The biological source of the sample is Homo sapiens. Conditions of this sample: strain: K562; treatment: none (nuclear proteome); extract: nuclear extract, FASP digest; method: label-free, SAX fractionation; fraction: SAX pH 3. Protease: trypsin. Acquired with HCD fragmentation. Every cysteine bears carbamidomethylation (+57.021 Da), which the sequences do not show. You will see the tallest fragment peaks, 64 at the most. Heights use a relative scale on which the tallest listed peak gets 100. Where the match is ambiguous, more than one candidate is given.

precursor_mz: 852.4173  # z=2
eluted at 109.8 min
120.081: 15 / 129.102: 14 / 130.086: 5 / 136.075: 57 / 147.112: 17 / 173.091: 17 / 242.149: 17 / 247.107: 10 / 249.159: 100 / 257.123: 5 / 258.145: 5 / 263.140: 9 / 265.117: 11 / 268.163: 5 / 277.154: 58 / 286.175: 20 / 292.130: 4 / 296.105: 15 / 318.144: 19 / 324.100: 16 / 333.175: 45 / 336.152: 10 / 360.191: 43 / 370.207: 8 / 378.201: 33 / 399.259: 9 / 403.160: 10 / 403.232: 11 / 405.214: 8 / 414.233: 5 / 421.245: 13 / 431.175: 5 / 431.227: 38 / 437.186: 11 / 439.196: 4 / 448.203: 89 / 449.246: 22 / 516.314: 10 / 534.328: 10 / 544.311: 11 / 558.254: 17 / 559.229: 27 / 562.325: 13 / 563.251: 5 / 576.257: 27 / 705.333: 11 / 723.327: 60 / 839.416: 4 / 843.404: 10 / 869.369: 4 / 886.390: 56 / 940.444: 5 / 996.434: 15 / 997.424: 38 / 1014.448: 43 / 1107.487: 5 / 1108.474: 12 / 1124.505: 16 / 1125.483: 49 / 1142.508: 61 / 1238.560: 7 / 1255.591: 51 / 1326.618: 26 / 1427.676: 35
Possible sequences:
1) LYTALQQYFQN(+0.98)GEK - 0.99
Mods: deamidation on N11 | Molecular formula: C78H114N18O25 | Share of listed intensity explained: 88% | Cleavages seen: 11 of 13 | Protein's organism: Homo sapiens | Residues the ladder does not order: L1-Y2, G12-E13
Assigned peaks:
120.081: 15 = F immonium / 129.102: 14 = y1-H2O / 130.086: 5 = y1-NH3 / 136.075: 57 = Y immonium / 147.112: 17 = y1 / 173.091: 17 = int TA / 242.149: 17 = int LQ / 247.107: 10 = int YT-H2O / 249.159: 100 = a2 / 257.123: 5 = int QQ / 258.145: 5 = y2-H2O / 263.140: 9 = n/a / 265.117: 11 = int YT / 268.163: 5 = int TAL-H2O / 277.154: 58 = b2 / 286.175: 20 = int TAL / 292.130: 4 = int QY / 296.105: 15 = n/a / 318.144: 19 = int YTA-H2O / 324.100: 16 = n/a / 333.175: 45 = y3 / 336.152: 10 = int YTA / 360.191: 43 = b3-H2O / 370.207: 8 = int LQQ / 378.201: 33 = b3 / 399.259: 9 = n/a / 403.160: 10 = n/a / 403.232: 11 = n/a / 405.214: 8 = n/a / 414.233: 5 = int TALQ / 421.245: 13 = n/a / 431.175: 5 = y4-NH3 / 431.227: 38 = b4-H2O / 437.186: 11 = n/a / 439.196: 4 = int QYF / 448.203: 89 = y4 / 449.246: 22 = n/a / 516.314: 10 = n/a / 534.328: 10 = a5 / 544.311: 11 = b5-H2O / 558.254: 17 = y5-H2O / 559.229: 27 = y5-NH3 / 562.325: 13 = b5 / 563.251: 5 = n/a / 576.257: 27 = y5 / 705.333: 11 = n/a / 723.327: 60 = y6 / 839.416: 4 = n/a / 843.404: 10 = parent-H2O 2+ / 869.369: 4 = y7-NH3 / 886.390: 56 = y7 / 940.444: 5 = n/a / 996.434: 15 = y8-H2O / 997.424: 38 = y8-NH3 / 1014.448: 43 = y8 / 1107.487: 5 = n/a / 1108.474: 12 = n/a / 1124.505: 16 = y9-H2O / 1125.483: 49 = y9-NH3 / 1142.508: 61 = y9 / 1238.560: 7 = y10-NH3 / 1255.591: 51 = y10 / 1326.618: 26 = y11 / 1427.676: 35 = y12